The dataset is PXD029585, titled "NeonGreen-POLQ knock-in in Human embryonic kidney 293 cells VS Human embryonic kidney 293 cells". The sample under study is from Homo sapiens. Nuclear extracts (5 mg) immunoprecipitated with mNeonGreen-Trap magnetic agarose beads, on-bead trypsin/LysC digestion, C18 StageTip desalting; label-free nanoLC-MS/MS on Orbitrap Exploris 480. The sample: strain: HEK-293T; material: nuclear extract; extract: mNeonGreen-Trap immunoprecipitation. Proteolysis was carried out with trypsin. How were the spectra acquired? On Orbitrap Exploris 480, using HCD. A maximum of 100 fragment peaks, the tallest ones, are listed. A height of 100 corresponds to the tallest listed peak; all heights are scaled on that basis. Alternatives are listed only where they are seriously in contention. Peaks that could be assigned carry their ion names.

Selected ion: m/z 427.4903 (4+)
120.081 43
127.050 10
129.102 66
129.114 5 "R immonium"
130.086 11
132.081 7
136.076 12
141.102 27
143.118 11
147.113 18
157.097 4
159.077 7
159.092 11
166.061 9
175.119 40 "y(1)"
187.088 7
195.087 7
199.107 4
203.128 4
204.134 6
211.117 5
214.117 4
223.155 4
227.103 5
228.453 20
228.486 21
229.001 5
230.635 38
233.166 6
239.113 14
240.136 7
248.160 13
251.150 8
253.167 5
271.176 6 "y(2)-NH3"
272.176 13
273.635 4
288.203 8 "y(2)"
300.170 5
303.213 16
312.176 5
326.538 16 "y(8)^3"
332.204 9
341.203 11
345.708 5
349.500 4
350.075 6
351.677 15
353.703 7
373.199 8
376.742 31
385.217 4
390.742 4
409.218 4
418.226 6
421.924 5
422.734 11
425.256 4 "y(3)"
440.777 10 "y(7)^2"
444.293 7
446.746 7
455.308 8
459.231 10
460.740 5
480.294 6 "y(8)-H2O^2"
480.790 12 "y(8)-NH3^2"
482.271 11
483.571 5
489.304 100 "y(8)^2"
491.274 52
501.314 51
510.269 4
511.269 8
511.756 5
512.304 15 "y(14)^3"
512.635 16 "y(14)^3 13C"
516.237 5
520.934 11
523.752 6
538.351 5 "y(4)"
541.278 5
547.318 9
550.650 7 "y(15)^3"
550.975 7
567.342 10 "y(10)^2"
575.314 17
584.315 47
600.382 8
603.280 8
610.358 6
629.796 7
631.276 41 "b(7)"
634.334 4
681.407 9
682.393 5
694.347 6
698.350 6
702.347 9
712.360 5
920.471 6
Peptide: GDSRSAGVPSRVIHIR
Estimated probability: 99%
Not ruled out: none close
Chemical formula: C71H123N27O22; Calculated mass: 1705.9336 Da; Precursor mass error: -0.9 ppm; Bond coverage: 10 of 15; Taxon: Homo sapiens; Precursor neutral mass: 1705.932 Da; Order taken from the database: S3-A6, S10-V12
Probable second peptide in the scan: GLRKPEVGGVIR (3+, m/z 427.60): y(4) 444.29, b(4) 455.31, y(5) 501.31, y(6) 600.38, b(6) 681.41